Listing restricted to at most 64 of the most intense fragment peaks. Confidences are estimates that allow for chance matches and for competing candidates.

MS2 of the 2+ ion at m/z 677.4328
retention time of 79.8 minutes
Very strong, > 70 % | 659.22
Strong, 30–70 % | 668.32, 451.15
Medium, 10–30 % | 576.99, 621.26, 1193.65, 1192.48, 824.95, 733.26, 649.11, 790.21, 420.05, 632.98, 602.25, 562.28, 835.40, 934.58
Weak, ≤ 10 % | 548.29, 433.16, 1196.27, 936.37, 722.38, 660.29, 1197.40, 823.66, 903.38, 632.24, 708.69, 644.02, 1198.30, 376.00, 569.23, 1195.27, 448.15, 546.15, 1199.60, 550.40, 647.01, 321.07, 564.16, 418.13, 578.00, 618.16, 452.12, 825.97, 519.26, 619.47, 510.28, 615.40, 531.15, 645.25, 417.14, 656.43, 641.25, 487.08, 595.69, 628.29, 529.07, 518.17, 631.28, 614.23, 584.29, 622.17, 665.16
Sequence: (tmtpro)-DVITGLK(tmtpro) (95%)
Chemical formula: C49[13C]14H110N10[15N]4O17
Calculated mass: 1352.8524 Da
Cleavages seen: 6 of 6
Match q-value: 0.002
Residues the ladder does not order: none
Peak annotations: y5²⁺ (418.13), b1 (420.05), y1-H2O (433.16), y1 (451.15), y1 M+1 (452.12), b2 (519.26), y2-H2O (546.15), y2 (564.16), b3-H2O (614.23), y3 (621.26), y3 M+1 (622.17), b3 (632.24), parent-H2O²⁺ (668.32), y4 (722.38), b4 (733.26), b5 (790.21), y5 (835.40), b6 (903.38), y6 (934.58)

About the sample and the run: Sample source (organism): Homo sapiens. Recorded for this sample: strain: THP-1; material: cells, anti-FLAG immunoprecipitate; treatment: anti-FLAG pull-down; mixed bait: parental, FLAG-KANSL2, FLAG-KANSL3, FLAG-KAT8. Protease for the digest: trypsin. The instrument was Orbitrap Fusion Lumos, and the fragmentation method was CID. Fragment tolerance: 0.5 m/z.